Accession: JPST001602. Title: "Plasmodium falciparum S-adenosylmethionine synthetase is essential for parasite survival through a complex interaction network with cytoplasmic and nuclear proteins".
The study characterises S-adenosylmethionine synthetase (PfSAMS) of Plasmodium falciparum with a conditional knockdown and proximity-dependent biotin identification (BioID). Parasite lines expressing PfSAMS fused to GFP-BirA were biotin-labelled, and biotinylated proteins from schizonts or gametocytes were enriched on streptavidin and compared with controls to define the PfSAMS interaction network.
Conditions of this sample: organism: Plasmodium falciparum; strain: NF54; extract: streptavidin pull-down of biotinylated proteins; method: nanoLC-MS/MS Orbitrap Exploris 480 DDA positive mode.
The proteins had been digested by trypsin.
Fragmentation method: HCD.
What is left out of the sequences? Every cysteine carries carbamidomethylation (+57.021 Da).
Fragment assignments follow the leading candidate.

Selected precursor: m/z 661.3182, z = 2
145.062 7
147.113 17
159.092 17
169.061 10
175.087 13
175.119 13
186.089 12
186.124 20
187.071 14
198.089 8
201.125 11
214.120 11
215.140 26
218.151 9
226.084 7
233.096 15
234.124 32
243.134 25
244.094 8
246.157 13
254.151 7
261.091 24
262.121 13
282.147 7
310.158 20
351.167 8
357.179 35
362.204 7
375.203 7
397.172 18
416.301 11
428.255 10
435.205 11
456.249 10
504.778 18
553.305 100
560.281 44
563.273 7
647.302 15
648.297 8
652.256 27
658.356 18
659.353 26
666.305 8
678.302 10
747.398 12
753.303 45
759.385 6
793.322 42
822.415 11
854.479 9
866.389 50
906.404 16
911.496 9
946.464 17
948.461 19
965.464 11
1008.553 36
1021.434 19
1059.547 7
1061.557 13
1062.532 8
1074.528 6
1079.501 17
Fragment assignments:
| m/z | ion |
|---|---|
| 147.113 | y1 |
| 435.205 | y3 |
| 652.256 | y5 |
| 753.303 | y6 |
| 866.389 | y7 |
| 965.464 | y8 |
| 1079.501 | y9 |
| 243.134 | b2 |
| 357.179 | b3 |
| 456.249 | b4 |
| 215.140 | a2 |
| 428.255 | a4 |
Best match: LENVLTGCCQK
Confidence in the match: high
Formula: C53H92N16O19S2; Theoretical neutral mass: 1320.6166 Da; Precursor error: +4.0 ppm; Backbone bonds with an ion: 7 of 10; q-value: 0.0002; Neutral mass: 1320.622 Da; Order taken from the database: L1-E2, G7-C8, C9-Q10
Another precursor seems to contribute: NFINNENINTK/2 at m/z 660.83, with b2 262.121, y3 362.204, b3 375.203, y8 946.464, y9 1059.547